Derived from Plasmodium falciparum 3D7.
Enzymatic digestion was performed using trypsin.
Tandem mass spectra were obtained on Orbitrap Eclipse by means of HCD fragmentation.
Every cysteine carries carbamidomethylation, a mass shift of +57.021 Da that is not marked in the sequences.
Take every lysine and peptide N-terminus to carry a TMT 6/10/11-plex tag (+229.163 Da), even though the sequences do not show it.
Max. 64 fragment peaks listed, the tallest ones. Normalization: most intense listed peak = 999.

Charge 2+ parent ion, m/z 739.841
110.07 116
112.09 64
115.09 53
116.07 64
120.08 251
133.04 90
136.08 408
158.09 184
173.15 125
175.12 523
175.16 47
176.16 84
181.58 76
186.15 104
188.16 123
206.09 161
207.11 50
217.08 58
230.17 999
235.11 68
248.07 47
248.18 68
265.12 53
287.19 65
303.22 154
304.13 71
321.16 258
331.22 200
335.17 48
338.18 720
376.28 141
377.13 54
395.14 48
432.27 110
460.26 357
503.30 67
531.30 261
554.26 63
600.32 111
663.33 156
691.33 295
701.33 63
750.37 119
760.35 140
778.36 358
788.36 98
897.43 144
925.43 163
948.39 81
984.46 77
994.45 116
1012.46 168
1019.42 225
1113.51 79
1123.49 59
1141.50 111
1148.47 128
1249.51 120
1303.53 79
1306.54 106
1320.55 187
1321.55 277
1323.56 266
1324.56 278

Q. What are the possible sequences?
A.
* TEACSFSEYR | firm, 99%

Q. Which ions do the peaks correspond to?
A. 112.09 is Imm-R-NH3 | 120.08 is Imm-F | 133.04 is Imm-C(cam) | 136.08 is Imm-Y | 158.09 is y1-NH3 | 175.12 is y1 | 207.11 is internal SF-CO | 217.08 is internal SE | 230.17 is intact tag | 235.11 is internal SF | 248.07 is internal CS | 303.22 is a1 | 321.16 is y2-NH3 | 331.22 is b1 | 338.18 is y2 | 377.13 is internal CSF-H2O | 395.14 is internal CSF | 432.27 is a2 | 460.26 is b2 | 503.30 is a3 | 531.30 is b3 | 554.26 is y4 | 663.33 is a4 | 691.33 is b4 | 701.33 is y5 | 750.37 is a5 | 760.35 is b5-H2O | 778.36 is b5 | 788.36 is y6 | 897.43 is a6 | 925.43 is b6 | 948.39 is y7 | 984.46 is a7 | 994.45 is b7-H2O | 1012.46 is b7 | 1019.42 is y8 | 1113.51 is a8 | 1123.49 is b8-H2O | 1141.50 is b8 | 1148.47 is y9

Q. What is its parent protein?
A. 60S ribosomal protein L24, putative (PF3D7_1309100, Q8IEM3), residues 10 to 19.

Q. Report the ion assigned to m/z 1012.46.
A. Identity of m/z 1012.46: b7 - the first 7 residues (TEACSFS), charge 1+.

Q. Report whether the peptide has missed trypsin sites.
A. None were missed.

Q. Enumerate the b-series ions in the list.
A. b1, b2, b3, b4, b5, b6, b7 and b8.